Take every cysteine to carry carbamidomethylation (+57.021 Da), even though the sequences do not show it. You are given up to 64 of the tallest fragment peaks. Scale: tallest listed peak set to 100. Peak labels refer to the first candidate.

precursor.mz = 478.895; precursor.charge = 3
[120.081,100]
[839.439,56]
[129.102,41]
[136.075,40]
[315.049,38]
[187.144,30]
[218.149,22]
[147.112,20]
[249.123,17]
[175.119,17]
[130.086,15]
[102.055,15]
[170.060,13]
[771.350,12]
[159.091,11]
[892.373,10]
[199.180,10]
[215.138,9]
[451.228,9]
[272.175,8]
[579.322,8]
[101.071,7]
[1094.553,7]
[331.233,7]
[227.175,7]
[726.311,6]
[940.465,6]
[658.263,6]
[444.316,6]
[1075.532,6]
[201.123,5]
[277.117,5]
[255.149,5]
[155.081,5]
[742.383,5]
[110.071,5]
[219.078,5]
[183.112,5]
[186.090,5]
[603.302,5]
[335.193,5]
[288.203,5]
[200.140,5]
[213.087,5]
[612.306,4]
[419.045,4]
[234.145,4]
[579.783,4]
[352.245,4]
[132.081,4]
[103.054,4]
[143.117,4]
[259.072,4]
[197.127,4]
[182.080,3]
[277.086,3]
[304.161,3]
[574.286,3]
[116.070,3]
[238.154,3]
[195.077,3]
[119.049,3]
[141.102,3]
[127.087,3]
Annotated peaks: [(175.119, "y1"), (304.161, "y2"), (451.228, "y3"), (579.322, "y4"), (742.383, "y5"), (839.439, "y6"), (579.783, "y9^2"), (277.117, "b2"), (1094.553, "y9-CH4SO"), (249.123, "a2"), (102.055, "imm E"), (120.081, "imm F"), (136.075, "imm Y")]
ID: FEM[Oxidation]ATPYKFQ[Deamidated]R
How sure: 99%
Modified residues: oxidation on M3 and deamidation on Q10 | Elemental formula: C66H95N15O19S | Theoretical neutral mass: 1433.6649 Da | Explained intensity: 41% | Bond coverage: 7 of 10 | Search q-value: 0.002 | Residues the ladder does not order: F1-E2, M3-T5

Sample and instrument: The specimen is from Arabidopsis thaliana. The sample: material: seedlings; time: 14 days; extract: anti-GFP co-immunoprecipitate. Digested with trypsin. Data were collected on Q Exactive. Multiply charged fragments may be listed at their singly charged m/z, since the data were charge-deconvoluted.